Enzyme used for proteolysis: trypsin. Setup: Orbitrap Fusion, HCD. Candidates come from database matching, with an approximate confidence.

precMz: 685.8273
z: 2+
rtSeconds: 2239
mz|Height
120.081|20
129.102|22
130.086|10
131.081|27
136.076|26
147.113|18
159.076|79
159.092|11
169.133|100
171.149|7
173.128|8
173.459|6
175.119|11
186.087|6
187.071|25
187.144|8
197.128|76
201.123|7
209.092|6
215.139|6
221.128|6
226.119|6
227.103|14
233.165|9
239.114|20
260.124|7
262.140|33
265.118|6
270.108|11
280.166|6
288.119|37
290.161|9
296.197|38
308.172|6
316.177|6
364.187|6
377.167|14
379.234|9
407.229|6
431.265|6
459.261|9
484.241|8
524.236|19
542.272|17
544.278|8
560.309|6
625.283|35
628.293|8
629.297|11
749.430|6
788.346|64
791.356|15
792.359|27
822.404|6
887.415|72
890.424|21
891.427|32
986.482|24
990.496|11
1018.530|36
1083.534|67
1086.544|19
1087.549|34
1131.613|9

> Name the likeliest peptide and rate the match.
1. TGEPVVYTFDDK (confidence 99%)

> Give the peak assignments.
169.133 -> PV-CO internal, 159.076 -> b2, 197.128 -> PV internal, 887.415 -> y7, 1083.534 -> y9, 788.346 -> y6, 296.197 -> PVV internal, 288.119 -> b3, 625.283 -> y5, 262.140 -> y2, 131.081 -> a2, 136.076 -> Imm-Y, 187.071 -> GE internal, 986.482 -> y8, 129.102 -> y1-H2O, 120.081 -> Imm-F, 524.236 -> y4, 147.113 -> y1, 542.272 -> y9²⁺, 227.103 -> EP internal, 377.167 -> y3, 270.108 -> b3-H2O, 130.086 -> y1-NH3, 459.261 -> PVVY internal, 484.241 -> b5, 260.124 -> a3, 560.309 -> PVVYT internal, 209.092 -> EP-H2O internal, 364.187 -> VYT internal, 265.118 -> YT internal

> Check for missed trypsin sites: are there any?
Missed sites: 0.